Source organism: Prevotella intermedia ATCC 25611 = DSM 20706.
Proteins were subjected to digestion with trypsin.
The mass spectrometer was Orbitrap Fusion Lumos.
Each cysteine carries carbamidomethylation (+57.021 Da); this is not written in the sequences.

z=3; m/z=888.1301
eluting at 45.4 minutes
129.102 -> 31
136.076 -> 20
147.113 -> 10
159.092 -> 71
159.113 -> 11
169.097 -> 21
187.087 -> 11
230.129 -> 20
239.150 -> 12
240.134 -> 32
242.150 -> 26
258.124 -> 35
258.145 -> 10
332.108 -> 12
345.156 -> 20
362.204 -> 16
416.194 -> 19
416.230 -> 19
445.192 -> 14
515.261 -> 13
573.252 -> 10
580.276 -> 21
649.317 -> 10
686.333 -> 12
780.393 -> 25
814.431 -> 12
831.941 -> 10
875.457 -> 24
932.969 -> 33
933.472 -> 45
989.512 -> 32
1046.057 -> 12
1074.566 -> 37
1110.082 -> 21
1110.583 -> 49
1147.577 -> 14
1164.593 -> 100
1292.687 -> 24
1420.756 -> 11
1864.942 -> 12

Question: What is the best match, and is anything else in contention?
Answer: VSAWAGIIN(deam)SELQKPTSVSLSMTNK [high, 99%]

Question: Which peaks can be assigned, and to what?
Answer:
129.102 → y1-H2O
147.113 → y1
159.092 → W immonium
159.113 → a2
169.097 → b2-H2O
230.129 → int AW-CO
240.134 → b3-H2O
242.150 → int LQ
258.124 → int AW
258.145 → b3
332.108 → int N(deam)SE
345.156 → int SAW
362.204 → y3
416.194 → int SAWA
445.192 → int IN(deam)SE
515.261 → b5
580.276 → y5
780.393 → y7
831.941 → y15 2+
875.457 → y16 2+
932.969 → y17 2+
933.472 → y17 2+ M+1
989.512 → y18 2+
1046.057 → y19 2+
1074.566 → y20 2+
1110.082 → y21 2+
1110.583 → y21 2+ M+1
1147.577 → y11-NH3
1164.593 → y11
1292.687 → y12
1420.756 → y13
1864.942 → y17

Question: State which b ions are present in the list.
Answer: b3 and b5.

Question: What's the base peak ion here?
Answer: mz=1164.593; ion=y11; description=the last 11 residues (PTSVSLSMTNK), charge 1+